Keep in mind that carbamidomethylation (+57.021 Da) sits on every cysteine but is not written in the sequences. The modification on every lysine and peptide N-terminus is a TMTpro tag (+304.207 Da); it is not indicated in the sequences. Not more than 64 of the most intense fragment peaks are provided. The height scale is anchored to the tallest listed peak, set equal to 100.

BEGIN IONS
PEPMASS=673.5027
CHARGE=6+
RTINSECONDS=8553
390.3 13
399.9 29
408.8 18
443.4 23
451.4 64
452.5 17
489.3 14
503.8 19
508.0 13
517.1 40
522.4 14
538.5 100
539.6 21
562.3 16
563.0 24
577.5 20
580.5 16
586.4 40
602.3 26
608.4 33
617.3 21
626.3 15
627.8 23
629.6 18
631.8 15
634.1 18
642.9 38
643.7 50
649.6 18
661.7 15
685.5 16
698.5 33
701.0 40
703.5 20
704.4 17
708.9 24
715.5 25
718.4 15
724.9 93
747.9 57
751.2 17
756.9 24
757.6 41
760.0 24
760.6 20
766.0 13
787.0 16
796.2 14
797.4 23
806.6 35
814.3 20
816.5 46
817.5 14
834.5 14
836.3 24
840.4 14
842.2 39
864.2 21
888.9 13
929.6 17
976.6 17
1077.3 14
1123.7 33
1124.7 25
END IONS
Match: SPLTICFPEYPGSNTYEDAAAYIQTQFESK
Chance of being right: 0.99
Other contenders: none
Modified residues: only the fixed ones; Molecular formula: C170[13C]14H273N37[15N]4O58S; Intensity explained: 29%; Bond coverage: 10 of 29; From protein: Guanine nucleotide-binding protein G(o) subunit alpha (Gnao1, P18872); Residues: 282-311; Protein's organism: Mus musculus
Peak assignments:
451.4  y1
452.5  y1 13C
489.3  b2
538.5  y2
539.6  y2 13C
586.4  y7++
602.3  b3
642.9  y8++
685.5  b4-H2O
703.5  b4
816.5  b5
817.5  b5 13C
976.6  b6
1123.7  b7
1124.7  b7 13C

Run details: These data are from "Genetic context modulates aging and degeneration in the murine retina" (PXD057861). This one is from Mus musculus. Protein digestion was performed with trypsin. The instrument in this experiment was Orbitrap Eclipse; ions were fragmented by CID. Low-resolution MS/MS; allow 0.5 m/z on fragment masses.